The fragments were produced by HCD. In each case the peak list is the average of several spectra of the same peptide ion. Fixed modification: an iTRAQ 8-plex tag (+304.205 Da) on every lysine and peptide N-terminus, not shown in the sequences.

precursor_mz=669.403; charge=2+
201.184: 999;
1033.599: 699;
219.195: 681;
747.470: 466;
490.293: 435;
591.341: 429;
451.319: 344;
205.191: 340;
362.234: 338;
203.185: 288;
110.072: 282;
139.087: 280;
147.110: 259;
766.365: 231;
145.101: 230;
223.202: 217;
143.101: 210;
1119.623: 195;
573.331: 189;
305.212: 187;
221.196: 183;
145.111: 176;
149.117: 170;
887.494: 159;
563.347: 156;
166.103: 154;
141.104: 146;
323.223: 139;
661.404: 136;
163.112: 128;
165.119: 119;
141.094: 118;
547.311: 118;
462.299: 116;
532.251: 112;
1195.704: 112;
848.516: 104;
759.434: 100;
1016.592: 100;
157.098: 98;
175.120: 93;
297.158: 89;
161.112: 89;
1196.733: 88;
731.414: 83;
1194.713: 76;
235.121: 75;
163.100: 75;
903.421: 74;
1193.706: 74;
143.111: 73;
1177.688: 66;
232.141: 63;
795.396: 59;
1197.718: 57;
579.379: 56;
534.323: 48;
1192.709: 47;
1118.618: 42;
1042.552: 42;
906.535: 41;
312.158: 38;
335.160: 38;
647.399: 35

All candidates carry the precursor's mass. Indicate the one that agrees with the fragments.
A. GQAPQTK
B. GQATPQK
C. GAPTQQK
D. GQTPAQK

D fits best. How many b and y ions match? 5 for A, 7 for B, 5 for C and 9 for D.

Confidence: almost certain, 99%
Labelled peaks:
  297.158 int PAQ
  305.212 whole tag
  362.234 b1
  451.319 y1
  462.299 a2
  490.293 b2
  563.347 a3
  573.331 b3-H2O
  579.379 y2
  591.341 b3
  747.470 y4
  759.434 b5
  848.516 y5
  887.494 b6